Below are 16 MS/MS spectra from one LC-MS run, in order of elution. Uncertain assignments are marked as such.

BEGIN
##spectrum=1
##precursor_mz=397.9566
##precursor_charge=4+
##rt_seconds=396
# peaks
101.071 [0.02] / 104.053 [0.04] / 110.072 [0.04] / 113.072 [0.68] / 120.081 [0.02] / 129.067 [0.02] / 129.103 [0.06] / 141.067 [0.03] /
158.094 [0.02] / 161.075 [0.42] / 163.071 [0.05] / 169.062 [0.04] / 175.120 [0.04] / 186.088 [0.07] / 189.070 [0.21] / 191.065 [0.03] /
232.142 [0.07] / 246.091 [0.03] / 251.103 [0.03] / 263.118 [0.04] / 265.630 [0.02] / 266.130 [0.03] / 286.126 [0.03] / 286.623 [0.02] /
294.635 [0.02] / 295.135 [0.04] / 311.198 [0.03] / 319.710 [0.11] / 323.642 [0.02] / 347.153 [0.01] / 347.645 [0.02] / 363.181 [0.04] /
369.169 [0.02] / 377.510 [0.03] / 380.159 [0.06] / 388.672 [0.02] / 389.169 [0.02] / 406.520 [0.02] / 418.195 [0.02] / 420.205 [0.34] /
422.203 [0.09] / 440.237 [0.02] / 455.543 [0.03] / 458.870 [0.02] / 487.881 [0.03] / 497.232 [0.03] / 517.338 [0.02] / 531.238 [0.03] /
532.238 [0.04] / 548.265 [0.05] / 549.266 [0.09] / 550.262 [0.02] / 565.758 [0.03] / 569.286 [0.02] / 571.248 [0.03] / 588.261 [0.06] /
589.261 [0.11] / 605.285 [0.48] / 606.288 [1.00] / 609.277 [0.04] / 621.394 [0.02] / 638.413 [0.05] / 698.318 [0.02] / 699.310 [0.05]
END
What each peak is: y_1 = 175.120; y_5 = 569.286; y_1-NH3 = 158.094; b_6-H2O = 605.285; imm(Q) = 101.071; imm(H) = 110.072
Proposed sequence: AANHTQGILNHGAER (60%)

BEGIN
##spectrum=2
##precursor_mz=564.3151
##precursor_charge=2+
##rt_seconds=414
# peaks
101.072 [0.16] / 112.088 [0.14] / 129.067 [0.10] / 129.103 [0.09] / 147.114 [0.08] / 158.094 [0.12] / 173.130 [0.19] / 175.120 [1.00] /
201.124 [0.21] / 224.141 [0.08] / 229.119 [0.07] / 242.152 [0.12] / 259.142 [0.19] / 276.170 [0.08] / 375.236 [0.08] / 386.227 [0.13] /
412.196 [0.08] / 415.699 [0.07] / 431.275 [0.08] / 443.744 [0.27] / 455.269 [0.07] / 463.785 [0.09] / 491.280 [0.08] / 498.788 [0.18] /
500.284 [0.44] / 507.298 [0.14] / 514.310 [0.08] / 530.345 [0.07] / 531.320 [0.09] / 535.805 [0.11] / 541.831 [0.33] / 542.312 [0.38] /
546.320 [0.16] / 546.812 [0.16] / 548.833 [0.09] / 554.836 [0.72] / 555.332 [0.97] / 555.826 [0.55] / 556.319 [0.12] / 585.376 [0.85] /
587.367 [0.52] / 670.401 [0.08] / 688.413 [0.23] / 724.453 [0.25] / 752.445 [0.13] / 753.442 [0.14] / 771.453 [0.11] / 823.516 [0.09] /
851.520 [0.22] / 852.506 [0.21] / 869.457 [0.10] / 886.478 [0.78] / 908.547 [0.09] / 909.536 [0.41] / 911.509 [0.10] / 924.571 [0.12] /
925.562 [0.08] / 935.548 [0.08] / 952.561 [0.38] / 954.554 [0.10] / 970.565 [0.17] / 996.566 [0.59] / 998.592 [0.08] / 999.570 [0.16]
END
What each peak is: -
Proposed sequence: no confident match

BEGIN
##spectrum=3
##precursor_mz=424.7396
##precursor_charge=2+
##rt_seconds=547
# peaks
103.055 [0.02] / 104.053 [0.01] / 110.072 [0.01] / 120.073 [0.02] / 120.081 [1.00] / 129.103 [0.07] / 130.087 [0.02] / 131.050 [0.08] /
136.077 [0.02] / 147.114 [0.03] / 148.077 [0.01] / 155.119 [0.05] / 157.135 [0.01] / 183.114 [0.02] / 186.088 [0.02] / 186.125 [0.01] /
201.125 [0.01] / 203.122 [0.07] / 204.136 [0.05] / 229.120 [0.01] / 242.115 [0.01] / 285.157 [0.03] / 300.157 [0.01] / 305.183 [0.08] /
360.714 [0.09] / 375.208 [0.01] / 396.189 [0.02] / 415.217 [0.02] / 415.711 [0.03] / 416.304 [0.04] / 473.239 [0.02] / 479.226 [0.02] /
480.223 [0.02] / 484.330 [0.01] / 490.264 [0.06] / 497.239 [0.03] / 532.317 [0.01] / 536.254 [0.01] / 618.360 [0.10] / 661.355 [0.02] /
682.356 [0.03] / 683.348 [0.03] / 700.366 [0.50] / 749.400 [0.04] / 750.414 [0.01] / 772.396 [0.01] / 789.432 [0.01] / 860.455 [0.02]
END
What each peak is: -
Proposed sequence: unassigned

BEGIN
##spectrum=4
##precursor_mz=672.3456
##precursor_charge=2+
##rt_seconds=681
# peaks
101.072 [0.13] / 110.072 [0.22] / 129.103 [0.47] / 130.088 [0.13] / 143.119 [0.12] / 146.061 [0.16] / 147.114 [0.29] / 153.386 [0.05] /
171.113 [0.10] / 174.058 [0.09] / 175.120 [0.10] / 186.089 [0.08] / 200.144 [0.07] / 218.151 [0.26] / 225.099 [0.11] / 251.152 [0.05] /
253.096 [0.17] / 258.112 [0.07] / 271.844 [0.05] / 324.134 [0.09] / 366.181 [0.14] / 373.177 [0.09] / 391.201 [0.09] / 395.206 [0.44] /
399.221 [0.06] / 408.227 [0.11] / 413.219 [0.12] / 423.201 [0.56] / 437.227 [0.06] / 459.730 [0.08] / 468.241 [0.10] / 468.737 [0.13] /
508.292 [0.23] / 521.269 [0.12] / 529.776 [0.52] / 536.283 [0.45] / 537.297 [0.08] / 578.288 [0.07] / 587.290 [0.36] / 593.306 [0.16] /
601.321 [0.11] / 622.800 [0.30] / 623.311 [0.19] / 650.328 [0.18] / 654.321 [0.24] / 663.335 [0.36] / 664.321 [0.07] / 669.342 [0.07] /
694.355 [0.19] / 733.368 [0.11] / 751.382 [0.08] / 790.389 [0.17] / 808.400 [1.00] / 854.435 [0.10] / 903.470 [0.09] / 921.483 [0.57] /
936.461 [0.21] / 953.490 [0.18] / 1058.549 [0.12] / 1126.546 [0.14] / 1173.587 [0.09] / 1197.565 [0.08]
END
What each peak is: -
Proposed sequence: unidentified

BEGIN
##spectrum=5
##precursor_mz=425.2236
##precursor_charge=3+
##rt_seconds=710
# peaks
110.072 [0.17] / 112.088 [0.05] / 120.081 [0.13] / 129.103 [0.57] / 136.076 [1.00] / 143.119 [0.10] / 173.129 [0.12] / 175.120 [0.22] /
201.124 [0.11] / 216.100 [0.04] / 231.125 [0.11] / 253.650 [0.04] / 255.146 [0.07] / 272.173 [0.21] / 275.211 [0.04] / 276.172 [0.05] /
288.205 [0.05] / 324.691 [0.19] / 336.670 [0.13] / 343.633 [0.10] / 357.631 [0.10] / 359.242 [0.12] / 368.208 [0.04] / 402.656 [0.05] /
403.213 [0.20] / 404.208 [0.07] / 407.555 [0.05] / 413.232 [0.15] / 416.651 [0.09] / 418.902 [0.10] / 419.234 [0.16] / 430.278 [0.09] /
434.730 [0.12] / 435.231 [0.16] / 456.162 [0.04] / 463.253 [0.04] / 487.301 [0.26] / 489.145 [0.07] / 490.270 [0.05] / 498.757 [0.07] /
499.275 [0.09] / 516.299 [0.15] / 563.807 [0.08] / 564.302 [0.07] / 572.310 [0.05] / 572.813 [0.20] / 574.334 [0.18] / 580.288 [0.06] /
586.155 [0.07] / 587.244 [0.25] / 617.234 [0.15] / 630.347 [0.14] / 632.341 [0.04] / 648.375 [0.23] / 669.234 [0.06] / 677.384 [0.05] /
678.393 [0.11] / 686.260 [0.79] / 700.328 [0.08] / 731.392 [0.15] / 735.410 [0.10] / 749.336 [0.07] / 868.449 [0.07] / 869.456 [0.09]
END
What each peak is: y_1 = 175.120; y_2 = 288.205; y_3 = 359.242; y_4 = 430.278; y_5 = 487.301; y_6 = 574.334; b_5 = 587.244; b_6 = 700.328; imm(R-NH3) = 112.088
Proposed sequence: GEREDLSGAALR (90%)
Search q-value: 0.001; Species: Acididesulfobacillus acetoxydans; Order not fixed by the main ion series: G1-D5
Probably mixed in: KFKHTNIMPR, 3+, precursor 424.58. Ions: y_2 = 272.173; b_2 = 276.172; y_3 = 403.213; y_4 = 516.299; y_6 = 731.392; y_7 = 868.449

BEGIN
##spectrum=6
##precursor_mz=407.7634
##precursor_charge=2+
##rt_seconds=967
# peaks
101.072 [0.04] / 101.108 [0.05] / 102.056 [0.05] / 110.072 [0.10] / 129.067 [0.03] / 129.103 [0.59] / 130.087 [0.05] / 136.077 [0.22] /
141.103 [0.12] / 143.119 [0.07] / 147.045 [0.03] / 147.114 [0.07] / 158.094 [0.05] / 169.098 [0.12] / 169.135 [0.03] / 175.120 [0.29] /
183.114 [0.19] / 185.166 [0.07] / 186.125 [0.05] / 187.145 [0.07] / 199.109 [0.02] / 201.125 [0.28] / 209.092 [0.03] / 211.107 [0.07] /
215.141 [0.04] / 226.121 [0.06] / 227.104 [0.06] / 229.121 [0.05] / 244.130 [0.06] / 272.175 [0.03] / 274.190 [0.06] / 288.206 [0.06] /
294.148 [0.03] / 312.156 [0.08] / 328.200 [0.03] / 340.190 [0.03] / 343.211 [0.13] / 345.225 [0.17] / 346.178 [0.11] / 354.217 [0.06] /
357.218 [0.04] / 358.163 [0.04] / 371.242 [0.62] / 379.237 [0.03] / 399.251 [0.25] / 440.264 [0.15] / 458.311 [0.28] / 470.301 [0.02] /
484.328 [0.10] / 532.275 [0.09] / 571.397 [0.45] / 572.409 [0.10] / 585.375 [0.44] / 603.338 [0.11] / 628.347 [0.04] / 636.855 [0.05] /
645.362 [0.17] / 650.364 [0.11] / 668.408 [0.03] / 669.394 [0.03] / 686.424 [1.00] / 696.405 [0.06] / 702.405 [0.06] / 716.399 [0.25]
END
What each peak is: y_1 = 175.120; y_2 = 288.206; y_3 = 345.225; y_4 = 458.311; y_5 = 571.397; y_6 = 686.424; b_2 = 244.130; b_3 = 357.218; b_4 = 470.301; y_1-NH3 = 158.094; y_3-NH3 = 328.200; y_6-H2O = 668.408; y_6-NH3 = 669.394; b_2-H2O = 226.121; b_2-NH3 = 227.104; b_3-NH3 = 340.190; a_1 = 101.108; p-NH3++ = 399.251
Proposed sequence: KDLLGLR (98%)
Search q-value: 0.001; Species: Acididesulfobacillus acetoxydans; Order not fixed by the main ion series: none

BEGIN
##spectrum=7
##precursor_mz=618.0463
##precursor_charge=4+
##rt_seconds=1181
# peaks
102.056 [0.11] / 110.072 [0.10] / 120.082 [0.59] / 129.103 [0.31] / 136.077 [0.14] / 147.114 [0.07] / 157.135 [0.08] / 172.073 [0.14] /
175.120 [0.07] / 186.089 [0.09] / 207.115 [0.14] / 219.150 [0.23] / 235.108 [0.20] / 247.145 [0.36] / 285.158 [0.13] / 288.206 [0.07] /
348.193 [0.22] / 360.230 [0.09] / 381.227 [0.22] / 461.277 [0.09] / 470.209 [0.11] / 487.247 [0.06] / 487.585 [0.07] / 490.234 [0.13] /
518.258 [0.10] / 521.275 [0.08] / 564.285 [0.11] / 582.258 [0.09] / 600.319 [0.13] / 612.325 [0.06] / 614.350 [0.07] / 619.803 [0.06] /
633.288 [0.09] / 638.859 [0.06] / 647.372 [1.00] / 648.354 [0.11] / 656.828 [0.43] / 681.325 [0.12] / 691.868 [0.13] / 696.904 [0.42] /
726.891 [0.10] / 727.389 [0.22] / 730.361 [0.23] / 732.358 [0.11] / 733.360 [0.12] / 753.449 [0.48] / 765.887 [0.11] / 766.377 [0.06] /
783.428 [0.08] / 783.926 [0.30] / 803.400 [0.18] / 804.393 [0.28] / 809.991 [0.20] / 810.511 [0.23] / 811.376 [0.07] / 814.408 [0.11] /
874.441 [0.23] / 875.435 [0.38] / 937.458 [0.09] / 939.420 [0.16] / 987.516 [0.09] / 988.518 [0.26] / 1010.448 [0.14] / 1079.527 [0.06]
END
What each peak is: y_1 = 147.114; y_3 = 381.227; y_8 = 814.408; y_11++ = 564.285; y_13++ = 656.828; y_14++ = 730.361; y_14+++ = 487.247; y_15++ = 765.887; b_5 = 582.258; b_6 = 681.325; b_8 = 939.420; b_8++ = 470.209; b_9 = 1010.448; y_1-H2O = 129.103; y_12-NH3++ = 619.803; imm(E) = 102.056; imm(H) = 110.072; imm(F) = 120.082; y_14+++ M+1 = 487.585
Proposed sequence: TDVHEVEEAFGQGQKGSSAMPHK (90%)
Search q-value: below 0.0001; Species: Acididesulfobacillus acetoxydans; Order not fixed by the main ion series: T1-E5, G11-Q12, G13-K15, G16-M20, P21-H22

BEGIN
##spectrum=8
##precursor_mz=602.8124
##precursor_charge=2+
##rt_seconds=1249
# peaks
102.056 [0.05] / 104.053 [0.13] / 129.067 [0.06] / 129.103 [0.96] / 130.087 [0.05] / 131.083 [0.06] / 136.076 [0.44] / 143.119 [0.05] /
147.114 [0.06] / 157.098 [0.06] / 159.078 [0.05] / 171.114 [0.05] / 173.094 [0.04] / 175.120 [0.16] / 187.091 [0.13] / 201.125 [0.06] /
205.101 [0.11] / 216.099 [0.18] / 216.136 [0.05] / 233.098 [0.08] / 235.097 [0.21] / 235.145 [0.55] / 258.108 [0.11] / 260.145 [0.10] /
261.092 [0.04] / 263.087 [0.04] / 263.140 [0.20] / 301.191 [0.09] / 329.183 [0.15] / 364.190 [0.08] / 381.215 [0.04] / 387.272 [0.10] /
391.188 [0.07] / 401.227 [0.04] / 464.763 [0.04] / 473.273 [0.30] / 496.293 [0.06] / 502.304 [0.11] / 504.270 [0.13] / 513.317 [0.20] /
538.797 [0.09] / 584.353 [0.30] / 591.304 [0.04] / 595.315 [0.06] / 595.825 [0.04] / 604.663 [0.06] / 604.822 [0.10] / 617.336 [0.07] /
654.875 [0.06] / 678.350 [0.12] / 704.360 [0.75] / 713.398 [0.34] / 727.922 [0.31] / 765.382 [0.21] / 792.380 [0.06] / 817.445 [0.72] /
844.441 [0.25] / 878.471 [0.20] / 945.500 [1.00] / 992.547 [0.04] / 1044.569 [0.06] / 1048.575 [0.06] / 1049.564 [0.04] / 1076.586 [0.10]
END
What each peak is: -
Proposed sequence: unassigned

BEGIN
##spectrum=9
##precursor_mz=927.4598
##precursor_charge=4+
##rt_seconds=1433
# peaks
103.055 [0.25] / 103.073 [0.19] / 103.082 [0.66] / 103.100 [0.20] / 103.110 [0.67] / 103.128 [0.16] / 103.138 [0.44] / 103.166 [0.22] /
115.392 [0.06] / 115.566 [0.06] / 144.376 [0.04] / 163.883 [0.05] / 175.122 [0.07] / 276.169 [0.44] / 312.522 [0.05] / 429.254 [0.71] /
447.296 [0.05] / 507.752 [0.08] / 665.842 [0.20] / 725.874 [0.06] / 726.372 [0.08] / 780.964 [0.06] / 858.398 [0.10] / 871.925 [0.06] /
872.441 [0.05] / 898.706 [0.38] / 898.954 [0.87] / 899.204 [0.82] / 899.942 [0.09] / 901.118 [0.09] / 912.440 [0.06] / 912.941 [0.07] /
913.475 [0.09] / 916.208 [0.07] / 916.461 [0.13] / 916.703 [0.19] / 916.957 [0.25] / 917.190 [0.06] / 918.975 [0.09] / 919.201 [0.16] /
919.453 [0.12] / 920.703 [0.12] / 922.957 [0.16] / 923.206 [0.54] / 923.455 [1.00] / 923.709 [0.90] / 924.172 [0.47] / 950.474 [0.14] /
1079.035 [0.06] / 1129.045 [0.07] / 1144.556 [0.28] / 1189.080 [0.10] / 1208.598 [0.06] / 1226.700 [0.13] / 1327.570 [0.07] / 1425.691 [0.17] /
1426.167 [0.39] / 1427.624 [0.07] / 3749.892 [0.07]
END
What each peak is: y_1 = 175.122; y_2 = 276.169; y_7++ = 429.254; y_12++ = 665.842; y_20++ = 1129.045; y_25+++ = 950.474; y_32++++ = 898.706; b_8 = 858.398; b_9++ = 507.752; b_13++ = 725.874; b_15++ = 871.925; b_21++ = 1189.080; b_25+++ = 912.440; b_31+++ = 1144.556; p-H2O++++ = 922.957; p-NH3++++ = 923.206; b_13++ M+1 = 726.372; y_32++++ M+1 = 898.954; y_32++++ M+2 = 899.204; p-NH3++++ M+1 = 923.455; p-NH3++++ M+2 = 923.709
Proposed sequence: DRGLAETDRPLPEYEGTLFSESPSSDKRAPETR (90%)
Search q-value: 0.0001; Species: Acididesulfobacillus acetoxydans; Order not fixed by the main ion series: R2-D8, P10-E13, Y14-E15, G16-E21, S22-S25, K27-E31

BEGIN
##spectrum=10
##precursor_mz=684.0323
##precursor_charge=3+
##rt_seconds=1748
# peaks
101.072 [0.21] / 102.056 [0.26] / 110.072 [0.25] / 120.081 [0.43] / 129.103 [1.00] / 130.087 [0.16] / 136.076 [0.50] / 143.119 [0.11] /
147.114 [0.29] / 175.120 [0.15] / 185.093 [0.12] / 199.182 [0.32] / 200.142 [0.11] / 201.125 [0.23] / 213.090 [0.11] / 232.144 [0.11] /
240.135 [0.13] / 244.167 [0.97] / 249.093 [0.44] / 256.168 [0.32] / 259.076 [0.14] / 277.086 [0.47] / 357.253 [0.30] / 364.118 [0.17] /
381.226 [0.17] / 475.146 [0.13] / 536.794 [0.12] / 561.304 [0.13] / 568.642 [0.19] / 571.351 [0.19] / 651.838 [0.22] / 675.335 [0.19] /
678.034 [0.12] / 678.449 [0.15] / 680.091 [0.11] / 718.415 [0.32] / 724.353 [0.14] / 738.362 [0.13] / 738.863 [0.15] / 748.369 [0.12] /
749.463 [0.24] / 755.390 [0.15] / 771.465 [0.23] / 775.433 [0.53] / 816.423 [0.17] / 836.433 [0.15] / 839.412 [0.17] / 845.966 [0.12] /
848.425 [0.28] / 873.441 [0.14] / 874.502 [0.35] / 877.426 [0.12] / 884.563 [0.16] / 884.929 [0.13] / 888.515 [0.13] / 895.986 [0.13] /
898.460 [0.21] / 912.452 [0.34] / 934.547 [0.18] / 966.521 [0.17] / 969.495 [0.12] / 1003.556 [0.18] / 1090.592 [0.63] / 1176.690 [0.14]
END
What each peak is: y_1 = 147.114; y_2 = 244.167; y_3 = 381.226; y_7 = 749.463; y_9 = 934.547; y_11 = 1176.690; y_14++ = 755.390; y_16++ = 848.425; b_3 = 256.168; y_1-H2O = 129.103; y_1-NH3 = 130.087; y_16-CH4SO++ = 816.423; y_16-H2O++ = 839.412; p-H2O+++ = 678.034; imm(E) = 102.056; imm(H) = 110.072
Proposed sequence: AAIVGEM[Oxidation]GELENAAAILHPK (90%)
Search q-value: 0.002; Species: Acididesulfobacillus acetoxydans; Order not fixed by the main ion series: A1-I3, G5-E6, M7-E9, L10-E11, N12-A13, A14-L17
Probably mixed in: M[Oxidation]ESEGVFDVLPK, 2+, precursor 683.84. Ions: b_2 = 277.086; y_3 = 357.253; b_3 = 364.118; y_5 = 571.351; y_6 = 718.415; y_8 = 874.502; y_9 = 1003.556

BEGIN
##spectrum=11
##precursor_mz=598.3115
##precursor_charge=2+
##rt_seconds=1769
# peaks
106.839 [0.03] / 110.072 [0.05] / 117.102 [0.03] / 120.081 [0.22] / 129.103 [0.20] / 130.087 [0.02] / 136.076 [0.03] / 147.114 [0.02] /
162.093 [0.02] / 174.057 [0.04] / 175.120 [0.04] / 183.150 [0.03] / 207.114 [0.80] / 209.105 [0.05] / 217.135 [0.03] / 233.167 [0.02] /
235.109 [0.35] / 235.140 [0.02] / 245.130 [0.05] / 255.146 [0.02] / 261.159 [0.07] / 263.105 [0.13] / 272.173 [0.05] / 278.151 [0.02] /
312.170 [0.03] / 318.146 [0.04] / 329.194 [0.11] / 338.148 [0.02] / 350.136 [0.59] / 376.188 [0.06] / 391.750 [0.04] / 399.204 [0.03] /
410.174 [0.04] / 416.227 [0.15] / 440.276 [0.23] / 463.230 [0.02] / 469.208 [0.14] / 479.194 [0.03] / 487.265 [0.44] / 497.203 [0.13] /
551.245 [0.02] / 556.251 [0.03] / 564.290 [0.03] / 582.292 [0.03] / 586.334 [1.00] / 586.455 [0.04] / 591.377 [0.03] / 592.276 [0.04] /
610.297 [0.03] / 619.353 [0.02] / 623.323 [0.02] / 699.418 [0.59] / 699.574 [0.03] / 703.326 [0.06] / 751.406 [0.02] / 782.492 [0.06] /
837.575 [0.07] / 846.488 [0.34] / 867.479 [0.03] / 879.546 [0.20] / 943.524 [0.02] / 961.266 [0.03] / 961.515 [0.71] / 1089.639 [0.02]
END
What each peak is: y_1 = 175.120; y_2 = 272.173; y_3 = 329.194; y_4 = 416.227; y_5 = 487.265; y_6 = 586.334; y_7 = 699.418; y_8 = 846.488; y_9 = 961.515; b_2 = 235.109; b_3 = 350.136; b_4 = 497.203; y_2-NH3 = 255.146; y_3-NH3 = 312.170; y_4-NH3 = 399.204; b_4-H2O = 479.194; b_5-H2O = 592.276; a_2 = 207.114; a_4 = 469.208; FD internal = 263.105; DFI internal = 376.188; FDF internal = 410.174; imm(F) = 120.081
Proposed sequence: SFDFIVASGPR (99%)
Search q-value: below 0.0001; Species: Acididesulfobacillus acetoxydans; Order not fixed by the main ion series: S1-F2
Probably mixed in: AHEFAFPLKYVIDNK, 3+, precursor 597.99. Ions: y_1 = 147.114; b_2 = 209.105; y_2 = 261.159; b_3 = 338.148; b_5 = 556.251; b_6 = 703.326; y_6 = 751.406; y_9 = 1089.639

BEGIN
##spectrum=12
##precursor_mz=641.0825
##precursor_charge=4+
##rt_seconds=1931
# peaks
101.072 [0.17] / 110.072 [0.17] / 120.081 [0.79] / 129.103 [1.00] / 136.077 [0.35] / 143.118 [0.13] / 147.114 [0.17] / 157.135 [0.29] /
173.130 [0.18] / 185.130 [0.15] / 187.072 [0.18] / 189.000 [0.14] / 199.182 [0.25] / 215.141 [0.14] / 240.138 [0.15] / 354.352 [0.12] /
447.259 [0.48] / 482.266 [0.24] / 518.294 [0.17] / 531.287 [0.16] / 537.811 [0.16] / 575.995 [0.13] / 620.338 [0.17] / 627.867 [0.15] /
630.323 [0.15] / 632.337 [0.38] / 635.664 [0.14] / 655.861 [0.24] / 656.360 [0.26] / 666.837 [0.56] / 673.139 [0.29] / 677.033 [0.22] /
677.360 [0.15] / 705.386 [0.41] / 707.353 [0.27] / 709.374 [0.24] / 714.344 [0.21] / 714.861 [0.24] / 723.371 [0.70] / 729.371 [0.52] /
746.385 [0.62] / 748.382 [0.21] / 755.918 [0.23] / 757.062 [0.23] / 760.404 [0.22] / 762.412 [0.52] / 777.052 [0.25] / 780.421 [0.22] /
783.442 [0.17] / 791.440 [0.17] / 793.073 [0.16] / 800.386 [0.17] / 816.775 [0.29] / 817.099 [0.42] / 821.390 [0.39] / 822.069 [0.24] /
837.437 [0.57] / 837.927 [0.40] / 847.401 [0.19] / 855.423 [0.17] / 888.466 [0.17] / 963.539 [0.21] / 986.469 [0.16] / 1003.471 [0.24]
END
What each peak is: y_1 = 147.114; y_5 = 447.259; y_6 = 518.294; y_7 = 632.337; y_8 = 746.385; y_10 = 888.466; y_11 = 1003.471; b_12++ = 666.837; b_13++ = 723.371; b_15++ = 837.437; y_1-H2O = 129.103; y_8-NH3 = 729.371; y_9-NH3 = 800.386; y_11-NH3 = 986.469; b_13-NH3++ = 714.861; imm(Q) = 101.072
Proposed sequence: SEKTMQEKLAGELLDAANNAGGSVK (90%)
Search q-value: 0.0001; Species: Acididesulfobacillus acetoxydans; Order not fixed by the main ion series: S1-E12, G21-V24

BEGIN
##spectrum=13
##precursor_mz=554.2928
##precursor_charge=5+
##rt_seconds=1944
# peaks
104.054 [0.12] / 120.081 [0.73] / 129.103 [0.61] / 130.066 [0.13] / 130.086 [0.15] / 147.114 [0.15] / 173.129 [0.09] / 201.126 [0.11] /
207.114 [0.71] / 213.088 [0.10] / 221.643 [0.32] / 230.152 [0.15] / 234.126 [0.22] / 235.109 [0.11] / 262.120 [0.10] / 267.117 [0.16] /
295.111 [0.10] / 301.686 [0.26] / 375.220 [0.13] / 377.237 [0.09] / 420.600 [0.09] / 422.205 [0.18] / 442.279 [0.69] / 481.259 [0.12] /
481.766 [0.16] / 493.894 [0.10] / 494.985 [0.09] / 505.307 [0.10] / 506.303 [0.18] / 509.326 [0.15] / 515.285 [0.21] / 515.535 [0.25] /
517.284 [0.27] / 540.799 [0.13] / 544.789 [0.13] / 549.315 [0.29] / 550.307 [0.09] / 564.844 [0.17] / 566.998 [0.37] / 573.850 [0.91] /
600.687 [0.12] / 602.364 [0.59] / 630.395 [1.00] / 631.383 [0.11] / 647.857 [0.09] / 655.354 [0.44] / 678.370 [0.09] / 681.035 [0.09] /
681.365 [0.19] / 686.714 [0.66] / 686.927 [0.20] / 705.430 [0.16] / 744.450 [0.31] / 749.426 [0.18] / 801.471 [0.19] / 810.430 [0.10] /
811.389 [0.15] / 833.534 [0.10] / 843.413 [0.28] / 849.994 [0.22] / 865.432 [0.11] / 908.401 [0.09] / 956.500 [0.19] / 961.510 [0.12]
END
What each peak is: y_1 = 147.114; y_4 = 505.307; y_5 = 602.364; y_5++ = 301.686; y_6 = 749.426; y_6++ = 375.220; y_8 = 961.510; y_8++ = 481.259; y_17+++ = 686.714; b_2 = 235.109; y_1-H2O = 129.103; y_1-NH3 = 130.086; y_2-H2O = 230.152; a_2 = 207.114; imm(F) = 120.081
Proposed sequence: SFNFVDPRPYIKDINPDFPTRTK (90%)
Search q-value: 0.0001; Species: Acididesulfobacillus acetoxydans; Order not fixed by the main ion series: S1-F2, N3-D6, P7-N15, P16-D17, T20-T22

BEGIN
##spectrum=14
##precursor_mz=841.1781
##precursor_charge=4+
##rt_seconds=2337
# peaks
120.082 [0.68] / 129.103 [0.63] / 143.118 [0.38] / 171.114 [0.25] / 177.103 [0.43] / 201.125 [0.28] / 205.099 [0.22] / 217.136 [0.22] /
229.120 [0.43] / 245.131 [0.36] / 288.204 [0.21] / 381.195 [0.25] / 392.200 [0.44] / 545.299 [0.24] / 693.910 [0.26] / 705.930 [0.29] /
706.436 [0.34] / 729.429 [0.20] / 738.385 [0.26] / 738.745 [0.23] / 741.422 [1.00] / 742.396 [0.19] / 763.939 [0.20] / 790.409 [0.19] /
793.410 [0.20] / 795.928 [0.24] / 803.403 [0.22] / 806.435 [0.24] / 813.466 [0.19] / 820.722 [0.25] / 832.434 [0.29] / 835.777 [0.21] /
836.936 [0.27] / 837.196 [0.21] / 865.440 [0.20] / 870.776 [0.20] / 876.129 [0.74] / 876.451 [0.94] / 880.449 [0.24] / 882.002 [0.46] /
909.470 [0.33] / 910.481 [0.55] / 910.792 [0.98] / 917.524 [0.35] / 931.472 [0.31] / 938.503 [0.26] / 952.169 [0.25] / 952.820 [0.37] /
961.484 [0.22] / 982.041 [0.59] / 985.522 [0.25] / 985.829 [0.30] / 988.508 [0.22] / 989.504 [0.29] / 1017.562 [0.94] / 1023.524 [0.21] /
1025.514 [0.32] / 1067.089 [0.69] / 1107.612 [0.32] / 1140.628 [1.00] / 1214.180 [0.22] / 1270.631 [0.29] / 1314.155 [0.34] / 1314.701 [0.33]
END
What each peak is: -
Proposed sequence: none found

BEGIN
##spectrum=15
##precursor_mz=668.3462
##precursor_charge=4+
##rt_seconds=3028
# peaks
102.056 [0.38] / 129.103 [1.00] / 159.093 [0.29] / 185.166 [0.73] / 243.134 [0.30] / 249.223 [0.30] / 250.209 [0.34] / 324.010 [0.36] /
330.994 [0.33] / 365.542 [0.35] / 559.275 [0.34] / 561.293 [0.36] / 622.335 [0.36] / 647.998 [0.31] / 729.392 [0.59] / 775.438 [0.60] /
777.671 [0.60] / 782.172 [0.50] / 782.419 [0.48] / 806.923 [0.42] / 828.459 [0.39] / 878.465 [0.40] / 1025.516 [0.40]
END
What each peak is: y_7 = 729.392; y_16++ = 878.465; b_10++ = 622.335; b_13++ = 828.459; b_16+++ = 647.998; y_1-H2O = 129.103; imm(W) = 159.093
Proposed sequence: KLVWWDSAK[Acetyl]SLWLGNDGPDVVDK (55%); else K[Acetyl]LVWWDSAKSLWLGNDGPDVVDK (5%)
Positional isomers that this scan does not fully resolve.

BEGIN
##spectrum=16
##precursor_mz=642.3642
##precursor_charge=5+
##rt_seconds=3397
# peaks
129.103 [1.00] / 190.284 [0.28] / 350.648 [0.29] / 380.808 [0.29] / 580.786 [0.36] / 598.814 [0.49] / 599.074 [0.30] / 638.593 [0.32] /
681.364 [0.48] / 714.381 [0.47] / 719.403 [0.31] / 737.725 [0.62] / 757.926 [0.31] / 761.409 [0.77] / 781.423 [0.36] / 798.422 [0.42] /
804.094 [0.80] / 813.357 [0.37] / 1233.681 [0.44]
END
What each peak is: -
Proposed sequence: unassigned

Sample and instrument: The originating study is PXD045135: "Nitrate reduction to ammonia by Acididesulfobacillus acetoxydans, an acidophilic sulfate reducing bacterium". Sampled organism(s): Acididesulfobacillus acetoxydans. The peptides come from proteins digested with trypsin. Acquisition: HCD on Orbitrap Exploris 480.